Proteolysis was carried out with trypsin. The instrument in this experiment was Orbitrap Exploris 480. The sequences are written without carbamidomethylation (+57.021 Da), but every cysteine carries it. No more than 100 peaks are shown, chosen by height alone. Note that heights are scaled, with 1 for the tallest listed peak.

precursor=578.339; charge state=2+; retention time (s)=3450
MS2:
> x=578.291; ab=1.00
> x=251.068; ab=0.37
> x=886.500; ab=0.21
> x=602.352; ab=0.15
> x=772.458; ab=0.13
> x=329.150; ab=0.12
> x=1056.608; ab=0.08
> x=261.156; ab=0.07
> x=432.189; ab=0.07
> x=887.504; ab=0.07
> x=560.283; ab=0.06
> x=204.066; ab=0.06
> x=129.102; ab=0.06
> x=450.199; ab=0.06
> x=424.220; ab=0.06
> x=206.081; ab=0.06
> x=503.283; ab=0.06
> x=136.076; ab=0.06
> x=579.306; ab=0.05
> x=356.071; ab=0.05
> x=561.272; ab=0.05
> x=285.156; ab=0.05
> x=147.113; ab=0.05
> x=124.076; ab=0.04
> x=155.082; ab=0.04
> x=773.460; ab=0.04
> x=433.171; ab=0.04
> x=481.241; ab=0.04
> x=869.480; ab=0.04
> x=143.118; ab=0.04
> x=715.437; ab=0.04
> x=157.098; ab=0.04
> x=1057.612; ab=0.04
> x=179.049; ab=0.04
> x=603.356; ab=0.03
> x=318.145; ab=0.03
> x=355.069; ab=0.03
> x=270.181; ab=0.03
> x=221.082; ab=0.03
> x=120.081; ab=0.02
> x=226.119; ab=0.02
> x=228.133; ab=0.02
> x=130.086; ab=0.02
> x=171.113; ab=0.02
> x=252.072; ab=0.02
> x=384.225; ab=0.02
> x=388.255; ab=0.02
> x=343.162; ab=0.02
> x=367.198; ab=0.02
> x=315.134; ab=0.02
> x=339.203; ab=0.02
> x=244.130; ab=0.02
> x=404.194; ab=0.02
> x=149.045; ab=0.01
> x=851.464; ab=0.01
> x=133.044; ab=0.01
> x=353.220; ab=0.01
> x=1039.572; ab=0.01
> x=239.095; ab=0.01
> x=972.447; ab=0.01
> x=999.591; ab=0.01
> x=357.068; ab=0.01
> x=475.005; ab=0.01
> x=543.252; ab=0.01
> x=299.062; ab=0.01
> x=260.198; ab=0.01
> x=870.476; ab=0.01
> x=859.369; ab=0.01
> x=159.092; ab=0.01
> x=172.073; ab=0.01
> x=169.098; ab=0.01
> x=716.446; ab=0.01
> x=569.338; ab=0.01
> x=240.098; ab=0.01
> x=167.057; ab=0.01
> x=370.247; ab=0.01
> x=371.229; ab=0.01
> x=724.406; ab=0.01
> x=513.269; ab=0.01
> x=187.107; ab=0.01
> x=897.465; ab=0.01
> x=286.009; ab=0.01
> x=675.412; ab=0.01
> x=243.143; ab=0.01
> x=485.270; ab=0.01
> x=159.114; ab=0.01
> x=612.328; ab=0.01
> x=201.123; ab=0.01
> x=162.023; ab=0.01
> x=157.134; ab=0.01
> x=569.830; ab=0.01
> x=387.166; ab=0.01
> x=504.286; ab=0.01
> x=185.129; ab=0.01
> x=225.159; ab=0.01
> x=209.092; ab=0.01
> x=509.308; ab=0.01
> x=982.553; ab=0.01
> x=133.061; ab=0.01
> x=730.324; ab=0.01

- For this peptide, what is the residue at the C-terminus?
  K, lysine.

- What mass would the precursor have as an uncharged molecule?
  With 1.00728 as the proton mass, (m/z − 1.00728) × 2 = 1154.663 Da.

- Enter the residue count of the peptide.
  Residues: 11.

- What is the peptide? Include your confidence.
  VGINGIVDQIK
Estimated confidence: 99%
Competing matches: none

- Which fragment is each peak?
  y1 147.113
y2 260.198
y3 388.255
y4 503.283
y5 602.352
y6 715.437
y7 772.458
y8 886.500
y9 999.591
y10 1056.608
b2 157.098
b3 270.181
b4 384.225
y1-NH3 130.086
y3-H2O 370.247
y3-NH3 371.229
y4-H2O 485.270
y8-NH3 869.480
y9-NH3 982.553
y10-NH3 1039.572
b4-NH3 367.198
b5-NH3 424.220
a2 129.102
precursor-H2O²⁺ 569.338
precursor-NH3²⁺ 569.830
internal GIN 285.156
internal VDQ 343.162
y4 M+1 504.286
y5 M+1 603.356
y6 M+1 716.446
y7 M+1 773.460
y8-NH3 M+1 870.476
y8 M+1 887.504
y10 M+1 1057.612

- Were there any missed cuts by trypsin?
  No missed sites.

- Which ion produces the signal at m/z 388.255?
  mz=388.255; ion=y3; description=the last 3 residues (QIK), charge 1+

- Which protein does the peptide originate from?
  DNA, SC111 (AO090701000422, Q2U8I2, Aspergillus oryzae), residues 276 to 286.